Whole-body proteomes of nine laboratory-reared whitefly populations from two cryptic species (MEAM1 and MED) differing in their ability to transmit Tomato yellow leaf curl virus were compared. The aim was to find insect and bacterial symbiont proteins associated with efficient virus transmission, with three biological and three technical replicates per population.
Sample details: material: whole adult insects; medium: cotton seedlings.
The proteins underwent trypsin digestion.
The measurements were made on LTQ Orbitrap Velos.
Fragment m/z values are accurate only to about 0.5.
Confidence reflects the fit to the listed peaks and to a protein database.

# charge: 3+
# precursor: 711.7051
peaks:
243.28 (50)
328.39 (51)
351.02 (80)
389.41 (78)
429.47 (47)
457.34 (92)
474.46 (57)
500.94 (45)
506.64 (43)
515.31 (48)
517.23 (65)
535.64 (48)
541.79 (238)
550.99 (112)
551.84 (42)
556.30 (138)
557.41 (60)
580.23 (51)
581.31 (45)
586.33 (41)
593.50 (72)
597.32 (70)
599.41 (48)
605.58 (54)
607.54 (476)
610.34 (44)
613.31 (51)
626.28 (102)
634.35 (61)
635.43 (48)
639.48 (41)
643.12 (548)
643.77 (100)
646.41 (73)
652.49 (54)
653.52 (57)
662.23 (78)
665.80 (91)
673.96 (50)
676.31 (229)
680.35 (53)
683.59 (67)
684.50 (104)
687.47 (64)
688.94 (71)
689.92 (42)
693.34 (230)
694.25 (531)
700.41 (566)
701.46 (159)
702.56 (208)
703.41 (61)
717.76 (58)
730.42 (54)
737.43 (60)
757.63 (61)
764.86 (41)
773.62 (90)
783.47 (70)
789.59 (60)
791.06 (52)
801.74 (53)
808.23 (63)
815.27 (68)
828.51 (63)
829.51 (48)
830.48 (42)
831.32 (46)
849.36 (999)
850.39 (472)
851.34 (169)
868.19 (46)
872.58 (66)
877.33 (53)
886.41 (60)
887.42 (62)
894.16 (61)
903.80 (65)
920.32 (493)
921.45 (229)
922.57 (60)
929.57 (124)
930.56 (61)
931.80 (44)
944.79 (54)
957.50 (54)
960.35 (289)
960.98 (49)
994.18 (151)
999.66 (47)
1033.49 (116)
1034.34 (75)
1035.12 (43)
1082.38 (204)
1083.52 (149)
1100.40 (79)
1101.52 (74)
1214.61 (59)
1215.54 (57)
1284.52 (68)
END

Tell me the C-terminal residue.
Lysine (K)

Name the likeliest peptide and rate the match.
- DVLEVMQLTALAC[Methylthio]PTILEK - 99%

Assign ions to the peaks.
517.23 = y9^2, 541.79 = b10-H2O^2, 550.99 = b10^2, 556.30 = b5, 557.41 = b5 M+1, 586.33 = y5-NH3, 607.54 = b11^2, 643.12 = b12^2, 700.41 = y6, 701.46 = y6 M+1, 815.27 = b7, 831.32 = y7-H2O, 849.36 = y7, 850.39 = y7 M+1, 920.32 = y8, 921.45 = y8 M+1, 929.57 = b17^2, 960.35 = y17^2, 994.18 = b18^2, 1033.49 = y9, 1034.34 = y9 M+1

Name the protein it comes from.
Cytokine-like nuclear factor N-PAC (BEMITA_LOCUS5251, A0A9P0A9U7), residues 440 to 458.

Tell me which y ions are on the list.
y6, y7, y8, y9 and y17.

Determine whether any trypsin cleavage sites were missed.
No.